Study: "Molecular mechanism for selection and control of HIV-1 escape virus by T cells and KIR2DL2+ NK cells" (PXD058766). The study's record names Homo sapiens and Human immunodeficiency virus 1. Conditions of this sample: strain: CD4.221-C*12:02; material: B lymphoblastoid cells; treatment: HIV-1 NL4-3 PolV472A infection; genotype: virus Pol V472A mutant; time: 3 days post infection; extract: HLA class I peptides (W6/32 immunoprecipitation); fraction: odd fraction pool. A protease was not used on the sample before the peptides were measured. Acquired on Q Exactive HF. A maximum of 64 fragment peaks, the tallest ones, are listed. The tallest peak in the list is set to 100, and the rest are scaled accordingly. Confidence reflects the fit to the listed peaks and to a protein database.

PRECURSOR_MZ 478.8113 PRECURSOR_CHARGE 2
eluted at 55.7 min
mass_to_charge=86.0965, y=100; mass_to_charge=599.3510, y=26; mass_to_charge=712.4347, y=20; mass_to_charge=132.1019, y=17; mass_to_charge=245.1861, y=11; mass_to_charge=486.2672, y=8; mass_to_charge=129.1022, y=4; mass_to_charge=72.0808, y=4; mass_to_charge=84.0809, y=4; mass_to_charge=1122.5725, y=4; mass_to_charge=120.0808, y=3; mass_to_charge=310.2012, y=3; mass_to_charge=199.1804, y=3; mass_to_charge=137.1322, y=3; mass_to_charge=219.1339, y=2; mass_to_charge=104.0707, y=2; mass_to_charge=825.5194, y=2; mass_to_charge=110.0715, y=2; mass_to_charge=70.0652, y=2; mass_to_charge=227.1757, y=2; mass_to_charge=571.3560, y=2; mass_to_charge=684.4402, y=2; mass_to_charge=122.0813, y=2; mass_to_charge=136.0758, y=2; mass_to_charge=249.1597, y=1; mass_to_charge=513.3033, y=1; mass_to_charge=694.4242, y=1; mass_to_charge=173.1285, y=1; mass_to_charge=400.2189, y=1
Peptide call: KAASQILIL 0.98
Molecular formula: C44H81N11O12 | Calculated mass: 955.6066 Da | Explained intensity: 84% | Cleavages seen: 4 of 8 | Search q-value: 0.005 | Neutral mass: 955.608 Da | Residues whose order the peaks leave open: K1-Q5
Labelled peaks:
mz,ion
84.0809,immonium K-NH3
86.0965,immonium L/I
132.1019,y(1)
227.1757,y(2)-H2O
245.1861,y(2)
400.2189,int(ASQI)
486.2672,b(5)
571.3560,a(6)
599.3510,b(6)
684.4402,a(7)
694.4242,b(7)-H2O
712.4347,b(7)
825.5194,b(8)